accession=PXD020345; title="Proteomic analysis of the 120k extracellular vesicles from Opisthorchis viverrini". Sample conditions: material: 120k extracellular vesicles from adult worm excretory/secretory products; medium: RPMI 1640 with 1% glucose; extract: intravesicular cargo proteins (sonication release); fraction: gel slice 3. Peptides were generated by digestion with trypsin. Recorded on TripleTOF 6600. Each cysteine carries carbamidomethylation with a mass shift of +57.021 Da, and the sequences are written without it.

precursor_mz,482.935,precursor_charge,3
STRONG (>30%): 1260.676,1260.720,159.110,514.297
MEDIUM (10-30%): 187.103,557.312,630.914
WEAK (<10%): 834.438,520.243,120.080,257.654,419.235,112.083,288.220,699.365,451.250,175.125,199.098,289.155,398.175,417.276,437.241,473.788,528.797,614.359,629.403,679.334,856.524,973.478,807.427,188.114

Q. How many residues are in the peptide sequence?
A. Residue count: 13.

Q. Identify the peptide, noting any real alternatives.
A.
* SVFGSLDKVPELR (prob. 0.99)

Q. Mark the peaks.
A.
175.125  y(1) +R
514.297  y(4) +PEL
257.654  y(4)++
528.797  y(9)++
557.312  y(10)++ +G
1260.676  y(11) +F
187.103  b(2) +SV
834.438  b(8)
159.110  a(2)
120.080  immonium F

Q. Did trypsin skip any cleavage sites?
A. Cleavage did not occur after K8; the total is 1.

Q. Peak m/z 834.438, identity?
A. The ion observed at m/z 834.438 is b(8). It represents the first 8 residues (SVFGSLDK), charge 1+.